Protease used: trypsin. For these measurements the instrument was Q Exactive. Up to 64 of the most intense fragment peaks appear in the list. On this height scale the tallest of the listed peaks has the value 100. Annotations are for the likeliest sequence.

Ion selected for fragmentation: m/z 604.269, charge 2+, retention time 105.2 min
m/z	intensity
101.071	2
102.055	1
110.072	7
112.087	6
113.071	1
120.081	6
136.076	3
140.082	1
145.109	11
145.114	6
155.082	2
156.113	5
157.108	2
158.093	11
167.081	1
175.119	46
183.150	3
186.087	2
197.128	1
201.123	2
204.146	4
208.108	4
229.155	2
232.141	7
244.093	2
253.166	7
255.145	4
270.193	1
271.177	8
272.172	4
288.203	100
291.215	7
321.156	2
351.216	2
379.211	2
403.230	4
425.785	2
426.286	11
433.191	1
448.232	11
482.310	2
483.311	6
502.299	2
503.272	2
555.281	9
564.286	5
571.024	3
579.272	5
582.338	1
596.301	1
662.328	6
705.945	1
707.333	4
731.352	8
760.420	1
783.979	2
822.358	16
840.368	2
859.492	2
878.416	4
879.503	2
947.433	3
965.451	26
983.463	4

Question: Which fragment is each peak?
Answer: 288.203 [y2] | 175.119 [y1] | 822.358 [b6-H3PO4] | 158.093 [y1-NH3] | 145.109 [tag ion] | 448.232 [b3-H3PO4] | 555.281 [parent-H3PO4++] | 271.177 [y2-NH3] | 731.352 [y6-H3PO4] | 232.141 [b1] | 112.087 [immonium R-NH3] | 120.081 [immonium F] | 662.328 [y5] | 579.272 [b4-H3PO4] | 403.230 [y3] | 204.146 [a1] | 707.333 [b5-H3PO4] | 878.416 [y7-H3PO4] | 157.108 [y1-H2O] | 244.093 [int(QD)] | 379.211 [b2] | 351.216 [a2] | 101.071 [immonium Q] | 270.193 [y2-H2O]

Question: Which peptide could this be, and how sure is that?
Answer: {"(+144.10)-SFS(+79.97)MQDLR": "99%"}

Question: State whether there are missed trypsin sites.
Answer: Missed cleavages: none.

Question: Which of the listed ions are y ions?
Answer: y1, y2, y3 and y5.